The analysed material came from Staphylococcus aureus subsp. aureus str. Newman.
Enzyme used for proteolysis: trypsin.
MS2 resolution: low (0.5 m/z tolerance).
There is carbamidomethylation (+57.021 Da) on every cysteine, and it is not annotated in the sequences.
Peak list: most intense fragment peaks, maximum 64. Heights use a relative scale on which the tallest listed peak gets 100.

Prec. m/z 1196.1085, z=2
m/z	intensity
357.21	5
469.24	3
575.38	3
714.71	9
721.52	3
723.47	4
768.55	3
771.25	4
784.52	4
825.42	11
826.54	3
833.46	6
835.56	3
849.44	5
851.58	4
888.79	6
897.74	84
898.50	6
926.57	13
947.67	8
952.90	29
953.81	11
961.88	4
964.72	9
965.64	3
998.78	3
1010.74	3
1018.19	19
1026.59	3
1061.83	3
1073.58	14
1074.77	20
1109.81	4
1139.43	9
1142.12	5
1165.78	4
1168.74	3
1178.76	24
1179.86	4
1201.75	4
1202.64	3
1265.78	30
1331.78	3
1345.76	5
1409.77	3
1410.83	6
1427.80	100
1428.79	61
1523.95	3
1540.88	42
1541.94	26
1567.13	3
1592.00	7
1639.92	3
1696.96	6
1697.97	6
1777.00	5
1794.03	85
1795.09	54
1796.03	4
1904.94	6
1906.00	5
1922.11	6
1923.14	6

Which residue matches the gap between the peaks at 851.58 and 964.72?
The peaks are 113.14 apart, matching leucine or isoleucine (L/I) with residue mass 113.08.

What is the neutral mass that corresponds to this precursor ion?
Taking the proton mass 1.00728 off the m/z and then multiplying by 2 gives 2390.202 Da.

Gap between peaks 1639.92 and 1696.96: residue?
A difference of 57.04 is observed; it matches glycine (G), residue mass 57.02.

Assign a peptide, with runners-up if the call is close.
NEIIQPGVLPEKFTGQSACFR, 0.99

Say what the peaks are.
768.55  y6
825.42  y7
926.57  y8
1073.58  y9
1201.75  y10
1427.80  y12
714.71  y12 2+
1540.88  y13
1639.92  y14
1696.96  y15
1794.03  y16
897.74  y16 2+
1922.11  y17
1018.19  y18 2+
1074.77  y19 2+
1139.43  y20 2+
357.21  b3
851.58  b8
964.72  b9
1061.83  b10
1409.77  y12-H2O
1410.83  y12-NH3
1777.00  y16-NH3
833.46  b8-H2O
947.67  b9-NH3
826.54  y7 isotope
965.64  b9 isotope
1202.64  y10 isotope
1428.79  y12 isotope
1541.94  y13 isotope
1697.97  y15 isotope
1795.09  y16 isotope
1923.14  y17 isotope